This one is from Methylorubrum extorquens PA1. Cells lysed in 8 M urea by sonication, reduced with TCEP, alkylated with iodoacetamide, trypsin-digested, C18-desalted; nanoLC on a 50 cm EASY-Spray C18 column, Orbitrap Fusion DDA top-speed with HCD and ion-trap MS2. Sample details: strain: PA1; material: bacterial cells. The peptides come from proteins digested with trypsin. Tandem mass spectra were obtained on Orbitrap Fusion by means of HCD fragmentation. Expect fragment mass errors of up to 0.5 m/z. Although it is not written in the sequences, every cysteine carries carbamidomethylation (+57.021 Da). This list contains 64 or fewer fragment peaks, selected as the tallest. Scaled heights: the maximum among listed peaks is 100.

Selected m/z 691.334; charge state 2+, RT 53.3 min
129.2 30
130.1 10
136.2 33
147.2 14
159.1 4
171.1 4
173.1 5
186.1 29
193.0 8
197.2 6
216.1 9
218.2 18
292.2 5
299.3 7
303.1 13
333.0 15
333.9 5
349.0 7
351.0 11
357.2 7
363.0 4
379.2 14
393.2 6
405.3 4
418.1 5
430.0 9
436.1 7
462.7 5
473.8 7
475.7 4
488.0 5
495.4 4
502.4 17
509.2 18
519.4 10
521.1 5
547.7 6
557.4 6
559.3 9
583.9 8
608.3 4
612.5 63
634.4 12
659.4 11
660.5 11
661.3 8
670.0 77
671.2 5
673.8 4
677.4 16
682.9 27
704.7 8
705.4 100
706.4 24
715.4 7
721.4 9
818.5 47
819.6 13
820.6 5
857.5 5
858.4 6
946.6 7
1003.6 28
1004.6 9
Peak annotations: 147.2 is y1 | 218.2 is y2 | 509.2 is y4 | 608.3 is y5 | 705.4 is y6 | 818.5 is y7 | 946.6 is y8 | 473.8 is y8^2 | 1003.6 is y9 | 502.4 is y9^2 | 583.9 is y10^2 | 612.5 is y11^2 | 159.1 is b1 | 216.1 is b2 | 379.2 is b3 | 436.1 is b4 | 677.4 is b6 | 129.2 is y1-18 | 418.1 is b4-18 | 659.4 is b6-18 | 136.2 is imm(Y) | 706.4 is y6 13C | 819.6 is y7 13C | 1004.6 is y9 13C
Top hit: [+43.0058]-DGYGKLPVCMAK
Match confidence: 85%
Other candidates: none
Molecular formula: C59H96N16O18S2
Theoretical neutral mass: 1380.6530 Da
Intensity explained: 56%
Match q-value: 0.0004
From protein: Formate--tetrahydrofolate ligase (fhs, A9VZT0)
Observed mass: 1380.653 Da